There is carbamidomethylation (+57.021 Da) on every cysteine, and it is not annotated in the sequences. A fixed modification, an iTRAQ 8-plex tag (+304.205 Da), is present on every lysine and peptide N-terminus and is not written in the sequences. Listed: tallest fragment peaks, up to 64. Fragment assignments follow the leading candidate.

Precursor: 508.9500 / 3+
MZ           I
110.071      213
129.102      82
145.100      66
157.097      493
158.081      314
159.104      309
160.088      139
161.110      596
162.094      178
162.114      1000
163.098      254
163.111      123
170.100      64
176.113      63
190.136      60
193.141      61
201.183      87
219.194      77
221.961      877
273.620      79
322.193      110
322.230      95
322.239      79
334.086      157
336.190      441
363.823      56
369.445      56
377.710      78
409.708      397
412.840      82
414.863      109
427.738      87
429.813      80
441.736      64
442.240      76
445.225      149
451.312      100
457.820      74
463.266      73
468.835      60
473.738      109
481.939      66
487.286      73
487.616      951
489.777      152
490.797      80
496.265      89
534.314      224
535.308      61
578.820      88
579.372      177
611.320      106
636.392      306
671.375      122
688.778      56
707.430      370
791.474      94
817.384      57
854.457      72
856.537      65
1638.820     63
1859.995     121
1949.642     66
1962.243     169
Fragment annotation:
y1	451.312
y3	579.372
y4	636.392
y5	707.430
y6	854.457
y6++	427.738
y7++	496.265
b3	534.314
b4	671.375
b4++	336.190
b5++	409.708
b6++	445.225
b7++	473.738
prec-CH4SO+++	487.616
immonium H	110.071
Sequence: ASAHM(+15.99)AGGAK, probability 99%
Matched intensity: 34%; Measured neutral mass: 1523.828 Da; Residues the ladder does not order: A1-A3, G8-A9

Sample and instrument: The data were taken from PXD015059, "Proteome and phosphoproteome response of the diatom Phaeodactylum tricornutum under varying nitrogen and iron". The sample was taken from Phaeodactylum tricornutum. Recorded for this sample: material: cells; fraction: fraction 4. For these measurements the instrument was LTQ Orbitrap Velos.